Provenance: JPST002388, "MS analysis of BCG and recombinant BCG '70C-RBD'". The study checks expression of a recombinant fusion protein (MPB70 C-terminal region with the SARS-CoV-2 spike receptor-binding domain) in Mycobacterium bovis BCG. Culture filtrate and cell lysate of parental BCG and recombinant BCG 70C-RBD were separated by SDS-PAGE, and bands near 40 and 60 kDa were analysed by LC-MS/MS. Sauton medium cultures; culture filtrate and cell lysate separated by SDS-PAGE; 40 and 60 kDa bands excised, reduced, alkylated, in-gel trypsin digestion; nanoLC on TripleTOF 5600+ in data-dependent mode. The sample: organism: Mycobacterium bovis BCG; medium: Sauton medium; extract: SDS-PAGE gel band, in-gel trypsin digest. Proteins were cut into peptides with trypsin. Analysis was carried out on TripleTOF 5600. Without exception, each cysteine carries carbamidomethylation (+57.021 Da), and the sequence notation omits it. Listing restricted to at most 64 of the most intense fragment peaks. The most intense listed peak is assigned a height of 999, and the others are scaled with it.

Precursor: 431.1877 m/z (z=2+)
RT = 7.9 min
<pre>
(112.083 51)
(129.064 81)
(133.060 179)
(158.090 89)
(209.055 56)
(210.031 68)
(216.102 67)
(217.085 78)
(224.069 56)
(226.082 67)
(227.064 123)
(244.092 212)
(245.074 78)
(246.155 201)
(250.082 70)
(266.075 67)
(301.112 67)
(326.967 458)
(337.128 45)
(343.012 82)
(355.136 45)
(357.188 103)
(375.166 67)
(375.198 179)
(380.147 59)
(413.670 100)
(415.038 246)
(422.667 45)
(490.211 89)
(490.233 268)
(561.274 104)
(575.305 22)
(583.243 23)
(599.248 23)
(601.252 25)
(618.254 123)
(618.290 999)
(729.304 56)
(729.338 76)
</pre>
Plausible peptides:
1) DQGADEAR - 0.99
Modified residues: none; Chemical formula: C32H52N12O16; Calculated monoisotopic mass: 860.3624 Da; Precursor error: -1.8 ppm; Explained intensity: 57%
Matched peaks: 129.06 -> int. GA, 158.09 -> y(1)-NH3, 216.10 -> a(2), 226.08 -> b(2)-H2O, 227.06 -> b(2)-NH3, 244.09 -> b(2), 245.07 -> int. DE, 246.16 -> y(2), 301.11 -> b(3), 357.19 -> y(3)-H2O, 375.20 -> y(3), 422.67 -> prec-NH3 2+, 490.23 -> y(4), 561.27 -> y(5), 601.25 -> y(6)-NH3, 618.29 -> y(6), 729.30 -> y(7)-NH3